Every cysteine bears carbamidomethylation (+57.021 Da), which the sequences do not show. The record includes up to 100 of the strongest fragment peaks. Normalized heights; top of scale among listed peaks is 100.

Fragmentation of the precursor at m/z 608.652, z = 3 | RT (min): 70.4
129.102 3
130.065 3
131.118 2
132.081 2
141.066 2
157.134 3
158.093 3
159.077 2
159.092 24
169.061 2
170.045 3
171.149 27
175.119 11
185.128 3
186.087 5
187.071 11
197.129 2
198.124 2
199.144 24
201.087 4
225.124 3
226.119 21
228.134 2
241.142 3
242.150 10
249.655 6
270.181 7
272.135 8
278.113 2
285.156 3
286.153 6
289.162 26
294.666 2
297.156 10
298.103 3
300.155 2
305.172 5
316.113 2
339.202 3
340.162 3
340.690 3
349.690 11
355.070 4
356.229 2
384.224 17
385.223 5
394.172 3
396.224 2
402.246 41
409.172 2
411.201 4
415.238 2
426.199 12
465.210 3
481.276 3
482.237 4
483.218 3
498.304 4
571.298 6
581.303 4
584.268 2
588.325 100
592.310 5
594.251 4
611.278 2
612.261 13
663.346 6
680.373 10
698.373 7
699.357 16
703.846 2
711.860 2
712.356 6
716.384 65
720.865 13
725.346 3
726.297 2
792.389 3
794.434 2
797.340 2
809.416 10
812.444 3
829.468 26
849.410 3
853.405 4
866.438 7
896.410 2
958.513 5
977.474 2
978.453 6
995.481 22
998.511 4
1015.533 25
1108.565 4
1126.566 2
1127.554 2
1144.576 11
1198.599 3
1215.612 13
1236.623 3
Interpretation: VVANPQAEGQ(+0.98)LQWLNR
Probability: 99%
Other contenders: none close
Modifications: deamidation on Q10
Calculated mass: 1822.9326 Da
Matched intensity: 85%
Source protein: Tumor necrosis factor (TNF, P01375)
Position in protein: 92-107
Precursor neutral mass: 1822.934 Da
Order not shown by the fragments: none
Peaks accounted for: 158.093 is y1-NH3, 159.077 is internal EG-CO, 159.092 is W immonium, 169.061 is internal EG-H2O, 171.149 is a2, 175.119 is y1, 186.087 is internal AN, 187.071 is internal EG, 198.124 is internal PQ-CO, 199.144 is b2, 201.087 is internal AE, 226.119 is internal PQ, 228.134 is internal LN, 242.150 is internal LQ, 270.181 is b3, 272.135 is y2-NH3, 285.156 is internal VAN, 286.153 is y4-NH3++, 289.162 is y2, 294.666 is y4++, 297.156 is internal PQA, 298.103 is internal EGQ(+0.98)-H2O, 300.155 is internal GQ(+0.98)L, 316.113 is internal EGQ(+0.98), 340.162 is internal NPQ, 356.229 is a4, 384.224 is b4, 385.223 is y3-NH3, 402.246 is y3, 411.201 is internal ANPQ, 415.238 is y6++, 426.199 is internal PQAE, 481.276 is b5, 483.218 is internal PQAEG, 571.298 is y4-NH3, 588.325 is y4, 592.310 is b6-NH3, 612.261 is internal PQAEGQ(+0.98), 663.346 is b7-NH3, 680.373 is b7, 699.357 is y5-NH3, 711.860 is y12-H2O++, 712.356 is y12-NH3++, 716.384 is y5, 720.865 is y12++, 792.389 is b8-NH3, 809.416 is b8, 812.444 is y6-NH3, 829.468 is y6, 849.410 is b9-NH3, 866.438 is b9, 958.513 is y7, 977.474 is b10-H2O, 978.453 is b10-NH3, 995.481 is b10, 998.511 is y8-NH3, 1015.533 is y8, 1108.565 is b11, 1126.566 is y9-H2O, 1127.554 is y9-NH3, 1144.576 is y9, 1215.612 is y10, 1236.623 is b12

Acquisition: Sample organism: Homo sapiens. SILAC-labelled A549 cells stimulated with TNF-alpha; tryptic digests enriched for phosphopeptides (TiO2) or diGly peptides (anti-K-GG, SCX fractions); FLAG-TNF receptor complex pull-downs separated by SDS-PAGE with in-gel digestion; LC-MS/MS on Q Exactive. Sample conditions: strain: A549; material: cells; treatment: TNF-alpha; extract: FLAG-TNF receptor complex pull-down, in-gel digestion; method: SILAC labelling; fraction: 8. MS2 fragmentation method: HCD.